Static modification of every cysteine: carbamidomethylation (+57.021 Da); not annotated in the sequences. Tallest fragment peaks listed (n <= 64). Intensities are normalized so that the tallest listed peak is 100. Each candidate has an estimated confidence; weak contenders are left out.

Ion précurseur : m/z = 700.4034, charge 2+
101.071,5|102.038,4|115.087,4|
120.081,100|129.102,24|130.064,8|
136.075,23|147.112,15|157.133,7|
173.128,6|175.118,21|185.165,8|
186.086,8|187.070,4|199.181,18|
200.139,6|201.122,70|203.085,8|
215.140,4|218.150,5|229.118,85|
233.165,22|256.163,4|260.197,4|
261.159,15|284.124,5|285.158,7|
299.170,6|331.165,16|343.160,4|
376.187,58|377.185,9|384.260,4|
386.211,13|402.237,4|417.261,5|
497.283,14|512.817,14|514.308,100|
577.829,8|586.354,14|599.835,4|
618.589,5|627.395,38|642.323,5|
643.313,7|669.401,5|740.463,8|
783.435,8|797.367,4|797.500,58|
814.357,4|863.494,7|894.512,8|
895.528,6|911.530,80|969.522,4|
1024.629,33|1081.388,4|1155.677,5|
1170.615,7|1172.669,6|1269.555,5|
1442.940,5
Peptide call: DLFLNGLLPNRK, probability 0.99
Modified residues: none
Chemical formula: C64H106N18O17
Monoisotopic mass: 1398.7983 Da
Error: -4.3 ppm
Backbone bonds with an ion: 8 of 11
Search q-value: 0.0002
From protein: Ribosome biogenesis protein MAK21 (MAK21, Q12176)
Order not shown by the fragments: D1-L2, G6-L7, N10-R11
Assignments: 120.08 = imm F | 129.10 = y(1)-H2O | 147.11 = y(1) | 201.12 = a(2) | 229.12 = b(2) | 233.17 = internal LF-CO | 261.16 = internal LF | 285.16 = internal LNG | 376.19 = b(3) | 417.26 = y(3) | 497.28 = y(4)-NH3 | 512.82 = y(9)^2 | 514.31 = y(4) | 577.83 = y(10)-NH3^2 | 586.35 = y(10)^2 | 627.40 = y(5) | 642.32 = b(6)-H2O | 643.31 = b(6)-NH3 | 797.50 = y(7) | 894.51 = y(8)-NH3 | 911.53 = y(8) | 1024.63 = y(9)

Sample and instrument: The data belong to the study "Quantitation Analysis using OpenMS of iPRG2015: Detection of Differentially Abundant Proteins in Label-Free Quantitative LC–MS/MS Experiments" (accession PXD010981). Organism(s): Saccharomyces cerevisiae. Recorded for this sample: strain: S288c (ATCC 204508); material: tryptic digest of whole cells with spiked-in protein digests; spike-in mixture: sample 1. Enzyme: trypsin. The instrument was Q Exactive, and the fragmentation method was HCD.